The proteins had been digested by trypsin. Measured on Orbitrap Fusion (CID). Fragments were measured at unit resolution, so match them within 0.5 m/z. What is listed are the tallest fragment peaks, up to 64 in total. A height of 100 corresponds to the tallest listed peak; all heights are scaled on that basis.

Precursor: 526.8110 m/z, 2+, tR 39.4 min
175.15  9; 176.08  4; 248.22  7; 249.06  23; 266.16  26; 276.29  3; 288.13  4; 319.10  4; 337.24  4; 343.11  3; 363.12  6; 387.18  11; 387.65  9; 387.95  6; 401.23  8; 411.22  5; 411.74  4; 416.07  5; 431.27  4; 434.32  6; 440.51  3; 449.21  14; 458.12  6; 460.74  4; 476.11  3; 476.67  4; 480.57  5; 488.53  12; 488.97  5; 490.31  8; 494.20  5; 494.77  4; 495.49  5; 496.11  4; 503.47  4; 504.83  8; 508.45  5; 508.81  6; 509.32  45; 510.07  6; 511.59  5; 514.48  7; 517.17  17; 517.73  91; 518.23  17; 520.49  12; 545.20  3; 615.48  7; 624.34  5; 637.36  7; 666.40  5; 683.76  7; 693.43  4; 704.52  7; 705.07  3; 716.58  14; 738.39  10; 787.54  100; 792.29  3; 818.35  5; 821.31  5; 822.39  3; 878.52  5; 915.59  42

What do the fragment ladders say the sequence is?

The uncharged mass of the precursor at m/z 526.8110 (2+) is 1051.607 Da.

y ladder, read from the C-terminal end, beginning with water plus a proton (19.018):
y1 175.15: +156.13 = R
y3 401.23: +226.08 = tentatively E + P, or L/I + L/I, order unknown
y4 514.48: +113.25 = L/I
y5 615.48: +101.00 = T
y6 716.58: +101.10 = T
y7 787.54: +70.96 = A
y8 915.59: +128.05 = K/Q
Taking the last y ion from MH+ leaves 137.02 = H

We read the b series from the N-terminus, starting from a proton (1.007):
b2 266.16: +265.15 = tentatively H + K/Q, order unknown
b3 337.24: +71.08 = A
b ion 878.52: +541.28 = an unread stretch
The whole peptide (MH+ - H2O) lies 156.08 above the last b ion, matching R

Partial sequence: H(K/Q)ATTL{226.08}R. Any L could be I.

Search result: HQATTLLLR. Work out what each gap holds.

LL accounts for the 226.08 gap (calc. 226.168).
Whole peptide: calculated 1051.614 Da, measured 1051.607.

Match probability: 99%
Annotation: 787.54 y7 | 517.73 prec-H2O++ | 915.59 y8 | 266.16 b2 | 249.06 b2-NH3 | 716.58 y6 | 175.15 y1 | 401.23 y3 | 514.48 y4 | 615.48 y5 | 248.22 b2-H2O | 878.52 b8 | 624.34 a6 | 319.10 b3-H2O | 337.24 b3